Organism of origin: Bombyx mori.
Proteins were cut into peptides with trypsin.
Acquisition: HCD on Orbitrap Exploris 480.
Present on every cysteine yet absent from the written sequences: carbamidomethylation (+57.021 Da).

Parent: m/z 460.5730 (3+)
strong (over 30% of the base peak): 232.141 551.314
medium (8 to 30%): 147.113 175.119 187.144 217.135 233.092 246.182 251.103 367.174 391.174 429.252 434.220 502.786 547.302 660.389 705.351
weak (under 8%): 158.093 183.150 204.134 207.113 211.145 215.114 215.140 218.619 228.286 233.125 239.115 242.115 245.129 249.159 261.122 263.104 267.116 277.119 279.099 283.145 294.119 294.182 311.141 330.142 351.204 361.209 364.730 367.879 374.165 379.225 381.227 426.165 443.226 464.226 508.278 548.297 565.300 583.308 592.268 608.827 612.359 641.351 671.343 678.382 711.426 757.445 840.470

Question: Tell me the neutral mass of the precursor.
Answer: 1378.697 Da, found by subtracting 1.00728 from the m/z and multiplying the difference by 3.

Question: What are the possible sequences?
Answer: YDPFEVAINRR - firm

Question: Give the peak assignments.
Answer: {"158.093": "y1-NH3", "175.119": "y1", "251.103": "a2", "279.099": "b2", "364.730": "y6²⁺", "367.879": "y9³⁺", "429.252": "y7²⁺", "502.786": "y8²⁺", "551.314": "y9²⁺", "608.827": "y10²⁺", "612.359": "y5-NH3", "711.426": "y6-NH3", "840.470": "y7-NH3"}
Another precursor seems to contribute: YPLIGAMR, 2+, precursor 460.75. Ions: b2 261.122, y4 434.220, y5 547.302, y6 660.389, y7 757.445